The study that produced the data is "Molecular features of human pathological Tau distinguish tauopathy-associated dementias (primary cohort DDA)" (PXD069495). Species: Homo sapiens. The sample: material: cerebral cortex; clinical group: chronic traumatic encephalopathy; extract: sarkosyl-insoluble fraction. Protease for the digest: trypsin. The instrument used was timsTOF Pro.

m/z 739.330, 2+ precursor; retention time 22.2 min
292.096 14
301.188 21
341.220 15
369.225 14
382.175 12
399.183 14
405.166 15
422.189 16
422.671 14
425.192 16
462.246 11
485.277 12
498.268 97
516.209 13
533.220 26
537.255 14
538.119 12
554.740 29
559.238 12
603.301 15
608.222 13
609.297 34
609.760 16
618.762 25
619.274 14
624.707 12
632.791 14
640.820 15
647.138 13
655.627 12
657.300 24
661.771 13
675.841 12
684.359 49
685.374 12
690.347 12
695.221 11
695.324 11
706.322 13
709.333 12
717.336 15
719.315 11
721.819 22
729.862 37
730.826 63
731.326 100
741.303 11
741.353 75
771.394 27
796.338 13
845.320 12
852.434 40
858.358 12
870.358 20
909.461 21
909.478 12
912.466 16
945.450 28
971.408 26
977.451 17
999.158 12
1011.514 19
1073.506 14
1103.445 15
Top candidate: TSDTQC[Propionamide]SSVPEPR (very likely)
Chemical formula: C58H96N18O25S; Monoisotopic mass: 1476.6515 Da; Cleavages seen: 5 of 12; Protein: CUB and sushi domain-containing protein 1 (CSMD1, Q96PZ7); Location: 1736-1748; Taxon: Homo sapiens; Precursor neutral mass: 1476.645 Da; Residues whose order the peaks leave open: T1-T4, S8-V9, P10-R13
Assignments: b4 405.166, y4 498.268, b5 533.220, y9^2 537.255, y6 684.359, p-NH3^2 730.826, p-NH3^2 M+1 731.326, y7 771.394, y8 945.450, y9 1073.506